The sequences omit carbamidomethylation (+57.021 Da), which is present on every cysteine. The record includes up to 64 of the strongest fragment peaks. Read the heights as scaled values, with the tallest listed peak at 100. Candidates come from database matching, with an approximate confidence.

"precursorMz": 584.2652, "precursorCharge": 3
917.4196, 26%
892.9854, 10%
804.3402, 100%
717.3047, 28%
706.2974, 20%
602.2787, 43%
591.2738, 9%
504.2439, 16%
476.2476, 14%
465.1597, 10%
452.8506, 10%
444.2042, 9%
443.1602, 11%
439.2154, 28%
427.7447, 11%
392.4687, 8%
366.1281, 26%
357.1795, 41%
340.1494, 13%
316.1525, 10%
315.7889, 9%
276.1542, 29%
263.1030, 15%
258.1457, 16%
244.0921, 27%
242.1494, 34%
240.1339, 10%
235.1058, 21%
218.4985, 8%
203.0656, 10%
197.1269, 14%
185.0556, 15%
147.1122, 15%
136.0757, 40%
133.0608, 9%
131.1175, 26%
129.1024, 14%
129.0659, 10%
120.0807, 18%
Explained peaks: y1 +K = 147.1122; y2 +E = 276.1542; y3 +Y = 439.2154; y4 +Y = 602.2787; y5 +D = 717.3047; y6 +S = 804.3402; y7 +L = 917.4196; b2 +LQ = 242.1494; b3 +D = 357.1795; b4 +F = 504.2439; b5 +S = 591.2738; b6 +D = 706.2974; y1-18 = 129.1024; y2-18 = 258.1457; b3-17 = 340.1494; a4 = 476.2476; SD-18 internal = 185.0556; SD internal = 203.0656; FS internal = 235.1058; QD internal = 244.0921; DF internal = 263.1030; SDY internal = 366.1281; SDQL internal = 444.2042; DFSD internal = 465.1597; F immonium = 120.0807; Y immonium = 136.0757
Proposed peptides:
#1 LQDFSDQLSDYYEK 99%
Mods: none | Monoisotopic mass: 1749.7734 Da | Explained intensity: 81% | Bond coverage: 12 of 13 | Source protein: Apolipoprotein B-100 (APOB, P04114) | Residues: 4499-4512 | Protein's organism: Homo sapiens | Residues the ladder does not order: L1-Q2

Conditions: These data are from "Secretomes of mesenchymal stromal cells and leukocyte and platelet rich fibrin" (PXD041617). This sample is of Homo sapiens origin. Protein cleavage by trypsin. Fragment spectra were generated by HCD and measured on LTQ Orbitrap Elite.